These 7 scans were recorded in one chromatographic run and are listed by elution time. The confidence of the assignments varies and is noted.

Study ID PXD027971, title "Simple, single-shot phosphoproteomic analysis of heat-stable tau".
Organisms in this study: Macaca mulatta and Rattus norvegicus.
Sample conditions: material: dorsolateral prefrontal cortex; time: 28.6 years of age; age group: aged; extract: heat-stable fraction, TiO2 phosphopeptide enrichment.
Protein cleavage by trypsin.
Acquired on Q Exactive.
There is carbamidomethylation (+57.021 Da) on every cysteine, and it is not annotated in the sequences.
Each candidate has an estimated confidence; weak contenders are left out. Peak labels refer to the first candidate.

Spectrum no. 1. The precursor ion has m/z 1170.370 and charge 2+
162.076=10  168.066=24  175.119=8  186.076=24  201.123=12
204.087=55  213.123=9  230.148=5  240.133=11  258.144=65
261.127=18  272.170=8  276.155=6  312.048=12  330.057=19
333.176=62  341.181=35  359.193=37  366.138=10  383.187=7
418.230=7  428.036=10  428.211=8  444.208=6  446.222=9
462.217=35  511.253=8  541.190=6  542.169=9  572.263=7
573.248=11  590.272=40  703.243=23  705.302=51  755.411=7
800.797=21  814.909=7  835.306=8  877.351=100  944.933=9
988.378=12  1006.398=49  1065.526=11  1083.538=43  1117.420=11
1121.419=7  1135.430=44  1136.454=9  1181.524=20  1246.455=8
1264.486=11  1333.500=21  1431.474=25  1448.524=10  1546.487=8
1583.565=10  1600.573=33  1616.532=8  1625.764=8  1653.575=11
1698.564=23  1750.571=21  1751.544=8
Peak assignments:
276.155: y2 +EK
333.176: y3 +G
462.217: y4 +E
590.272: y5 +Q
705.302: y6 +D
877.351: y8 +GD
1006.398: y9 +E
1135.430: y10 +E
1264.486: y11 +E
1431.474: y12 +S[Phospho]
1546.487: y13 +D
258.144: b3 +TGV
359.193: b4 +T
446.222: b5 +S
444.208: y4-18
572.263: y5-18
573.248: y5-17
988.378: y9-18
1117.420: y10-18
1246.455: y11-18
1333.500: y12-98
1448.524: y13-98
240.133: b3-18
341.181: b4-18
428.211: b5-18
230.148: a3
418.230: a5
201.123: int VT
Assignment: TGVTST[Phospho]S[Phospho]DS[Phospho]EEEGDDQEGEK
Reliability: medium, 70%
Alternative assignments: TGVTS[Phospho]TS[Phospho]DS[Phospho]EEEGDDQEGEK, very low, 10%; TGVTS[Phospho]T[Phospho]SDS[Phospho]EEEGDDQEGEK, very low, 5%
Localization is not certain.

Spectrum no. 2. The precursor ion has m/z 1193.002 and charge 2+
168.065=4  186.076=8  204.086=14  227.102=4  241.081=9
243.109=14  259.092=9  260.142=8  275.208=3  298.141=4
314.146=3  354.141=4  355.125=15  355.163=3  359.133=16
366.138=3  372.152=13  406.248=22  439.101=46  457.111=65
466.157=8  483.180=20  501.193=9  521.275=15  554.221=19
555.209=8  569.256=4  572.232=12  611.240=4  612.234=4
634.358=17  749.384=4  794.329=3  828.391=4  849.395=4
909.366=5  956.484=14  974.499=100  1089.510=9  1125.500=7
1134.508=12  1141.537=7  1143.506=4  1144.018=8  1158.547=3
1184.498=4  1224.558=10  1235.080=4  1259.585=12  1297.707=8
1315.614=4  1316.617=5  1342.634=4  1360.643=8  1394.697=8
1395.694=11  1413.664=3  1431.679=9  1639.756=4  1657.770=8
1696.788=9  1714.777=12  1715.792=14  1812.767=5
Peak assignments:
275.208: y2 +KK
406.248: y3 +M
521.275: y4 +D
634.358: y5 +L
749.384: y6 +D
974.499: y8 +PQ
1812.767: y16
259.092: b2 +EE
501.193: b4 +NQ
572.232: b5 +A
956.484: y8-18
1158.547: y10-98
1259.585: y11-98
1360.643: y12-98
1431.679: y13-98
1657.770: y15-98
241.081: b2-18
355.125: b3-18
483.180: b4-18
554.221: b5-18
555.209: b5-17
611.240: b6-18
909.366: b9-17
1143.506: parent-98(2+)
227.102: int PE
243.109: int NQ
260.142: int MK
298.141: int PEA
314.146: int NQA
354.141: int ENQ-18
355.163: int AGPE
372.152: int ENQ
569.256: int PQDLD
1144.018: parent-98(2+)+i
Assignment: EENQAGPEATTS[Phospho]DPQDLDMKK at M+1
Reliability: fairly high, 85%
Alternative assignments: EENQAGPEATT[Phospho]SDPQDLDMKK at M+1, very low, 10%
Localization is not certain.

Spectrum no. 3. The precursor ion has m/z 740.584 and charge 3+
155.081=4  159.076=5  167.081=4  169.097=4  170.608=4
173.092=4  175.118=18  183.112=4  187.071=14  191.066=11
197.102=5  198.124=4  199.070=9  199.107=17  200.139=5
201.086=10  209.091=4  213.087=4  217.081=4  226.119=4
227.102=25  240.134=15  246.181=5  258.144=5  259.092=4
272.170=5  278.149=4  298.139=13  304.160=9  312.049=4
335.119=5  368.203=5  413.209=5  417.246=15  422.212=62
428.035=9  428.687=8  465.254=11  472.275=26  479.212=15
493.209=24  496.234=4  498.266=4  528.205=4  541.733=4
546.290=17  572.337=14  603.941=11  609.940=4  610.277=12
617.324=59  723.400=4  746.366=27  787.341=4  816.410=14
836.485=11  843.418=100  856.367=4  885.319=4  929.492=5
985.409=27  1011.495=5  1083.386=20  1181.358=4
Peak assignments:
175.118: y1 +R
304.160: y2 +E
417.246: y3 +L
546.290: y4 +E
617.324: y5 +A
746.366: y6 +E
843.418: y7 +P
422.212: y7(2+)
368.203: b4
465.254: b5 +P
413.209: y7-18(2+)
197.102: b2-17
155.081: int GP
173.092: int EA-28
199.107: int EP-28
201.086: int EA
209.091: int EP-18
227.102: int EP
298.139: int PEA
Assignment: GRGPPS[Phospho]S[Phospho]S[Phospho]DS[Phospho]EPEAELER
Reliability: fairly high, 95%

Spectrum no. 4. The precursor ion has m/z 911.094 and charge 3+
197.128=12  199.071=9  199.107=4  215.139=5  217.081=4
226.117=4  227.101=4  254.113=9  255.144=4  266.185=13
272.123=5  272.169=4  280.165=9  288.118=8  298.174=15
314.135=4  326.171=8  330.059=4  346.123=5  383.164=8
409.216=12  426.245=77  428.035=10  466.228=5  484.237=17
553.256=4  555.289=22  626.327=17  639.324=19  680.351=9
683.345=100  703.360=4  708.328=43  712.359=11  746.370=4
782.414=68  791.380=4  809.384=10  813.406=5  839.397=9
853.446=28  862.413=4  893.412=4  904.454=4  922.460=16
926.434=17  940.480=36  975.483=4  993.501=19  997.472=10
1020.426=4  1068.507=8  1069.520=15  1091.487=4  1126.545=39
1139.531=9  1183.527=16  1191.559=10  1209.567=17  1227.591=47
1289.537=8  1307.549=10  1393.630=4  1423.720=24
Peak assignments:
272.169: y2 +PR
426.245: y4 +PG
555.289: y5 +E
626.327: y6 +A
683.345: y7 +G
782.414: y8 +V
853.446: y9 +A
940.480: y10 +S
1069.520: y11 +E
1126.545: y12 +G
1227.591: y13 +T
1423.720: y15 +PV
712.359: y15(2+)
1020.426: b10
1091.487: b11 +A
1307.549: b13 +SE
255.144: y2-17
409.216: y4-17
703.360: y15-18(2+)
1068.507: y22-17(2+)
383.164: b5-98
708.328: b8-98
809.384: b9-98
922.460: b10-98
993.501: b11-98
1209.567: b13-98
1289.537: b13-18
197.128: int PV
199.071: int SE-18
199.107: int PE-28
215.139: int TL
217.081: int SE
227.101: int PE
280.165: int PVT-18
288.118: int ASE
298.174: int PVT
314.135: int SEP
326.171: int PEV
484.237: int PVTGE
Assignment: GGQAS[Phospho]PEVTLASEPVTGESAVGAEPGPR at M+1
Reliability: high, 98%

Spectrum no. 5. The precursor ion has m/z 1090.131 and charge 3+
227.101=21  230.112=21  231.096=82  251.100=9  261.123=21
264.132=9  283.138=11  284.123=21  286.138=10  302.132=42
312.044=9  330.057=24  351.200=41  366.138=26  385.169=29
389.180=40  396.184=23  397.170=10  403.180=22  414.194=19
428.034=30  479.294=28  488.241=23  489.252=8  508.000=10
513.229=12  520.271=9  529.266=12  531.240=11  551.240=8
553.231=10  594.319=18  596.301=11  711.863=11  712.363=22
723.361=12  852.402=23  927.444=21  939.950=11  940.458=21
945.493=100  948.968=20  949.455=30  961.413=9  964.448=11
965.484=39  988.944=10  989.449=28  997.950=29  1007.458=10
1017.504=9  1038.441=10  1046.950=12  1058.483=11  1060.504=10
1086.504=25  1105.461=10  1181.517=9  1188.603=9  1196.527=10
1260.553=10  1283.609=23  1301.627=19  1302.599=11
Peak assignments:
351.200: y3 +GFK
479.294: y4 +K
594.319: y5 +D
723.361: y6 +E
852.402: y7 +E
965.484: y8 +L
231.096: b2 +TE
302.132: b3 +A
403.180: b4 +T
531.240: b5 +Q
284.123: b3-18
385.169: b4-18
513.229: b5-18
961.413: b9-18
230.112: int AGT
286.138: int GLD
414.194: int QGLD
Assignment: TEATQGLDYVPS[Phospho]AGTIS[Phospho]PTSS[Phospho]LEEDKGFK
Reliability: very low, 15%
Alternative assignments: TEATQGLDYVPS[Phospho]AGTIS[Phospho]PTS[Phospho]SLEEDKGFK, very low, 10%; TEATQGLDYVPS[Phospho]AGT[Phospho]IS[Phospho]PTSSLEEDKGFK, very low, 10%; TEATQGLDYVPS[Phospho]AGTIS[Phospho]PT[Phospho]SSLEEDKGFK, very low, 10%; none of these, low, 55%
Localization is not certain.

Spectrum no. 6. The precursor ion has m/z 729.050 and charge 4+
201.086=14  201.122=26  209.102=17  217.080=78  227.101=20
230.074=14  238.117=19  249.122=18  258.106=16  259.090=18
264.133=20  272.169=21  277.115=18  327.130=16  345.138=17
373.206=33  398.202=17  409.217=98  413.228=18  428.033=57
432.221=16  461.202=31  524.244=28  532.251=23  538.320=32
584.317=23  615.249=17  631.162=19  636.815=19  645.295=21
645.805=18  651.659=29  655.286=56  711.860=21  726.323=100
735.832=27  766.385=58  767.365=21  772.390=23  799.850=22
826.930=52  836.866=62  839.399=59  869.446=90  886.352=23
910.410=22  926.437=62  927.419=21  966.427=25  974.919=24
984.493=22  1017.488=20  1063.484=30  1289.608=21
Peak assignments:
409.217: y3 +FSR
524.244: y4 +D
655.286: y5 +M
726.323: y6 +A
839.399: y7 +L
926.437: y8 +S
1063.484: y9 +H
532.251: y9(2+)
1289.608: y11 +PE
645.295: y11(2+)
217.080: b2 +SE
345.138: b3 +Q
836.866: y15-98(2+)
910.410: y16-98(2+)
974.919: y17-98(2+)
327.130: b3-18
201.122: int SI
227.101: int PE
249.122: int EF-28
258.106: int EQ
277.115: int EF
Assignment: SEQSSM[Oxidation]SIEFGQES[Phospho]PEHSLAMDFSR at M+1
Reliability: high, 98%

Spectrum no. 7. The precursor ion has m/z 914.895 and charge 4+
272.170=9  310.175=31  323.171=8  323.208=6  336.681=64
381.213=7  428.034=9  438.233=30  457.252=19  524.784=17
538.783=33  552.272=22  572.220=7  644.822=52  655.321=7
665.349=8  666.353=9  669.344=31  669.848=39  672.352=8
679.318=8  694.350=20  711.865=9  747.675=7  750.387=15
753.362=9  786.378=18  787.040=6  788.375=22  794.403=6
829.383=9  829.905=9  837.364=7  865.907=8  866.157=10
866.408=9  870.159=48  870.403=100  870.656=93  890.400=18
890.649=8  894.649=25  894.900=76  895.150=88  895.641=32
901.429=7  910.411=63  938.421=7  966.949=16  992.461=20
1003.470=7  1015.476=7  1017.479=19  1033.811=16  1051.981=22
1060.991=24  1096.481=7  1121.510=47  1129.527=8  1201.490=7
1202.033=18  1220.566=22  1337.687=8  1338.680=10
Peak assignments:
310.175: y2 +YK
381.213: y3 +A
438.233: y4 +G
552.272: y5 +N
665.349: y6 +L
794.403: y7 +E
672.352: b5
336.681: b5(2+)
457.252: b7(2+) +IQ
538.783: b8(2+) +Y
644.822: b10(2+) +PD
788.375: b13(2+) +ATD
910.411: b15(2+) +ED
966.949: b16(2+) +I
1017.479: b17(2+) +T
992.461: y9-98
1121.510: y10-98
1220.566: y11-98
679.318: y12-98(2+)
655.321: b5-17
1051.981: b18-98(2+)
666.353: y6+i
Assignment: FRRPDIQYPDATDEDITS[Phospho]HVES[Phospho]EELNGAYK at M+1
Reliability: fairly high, 90%
Alternative assignments: FRRPDIQYPDATDEDIT[Phospho]SHVES[Phospho]EELNGAYK at M+1, very low, 5%
Localization is not certain.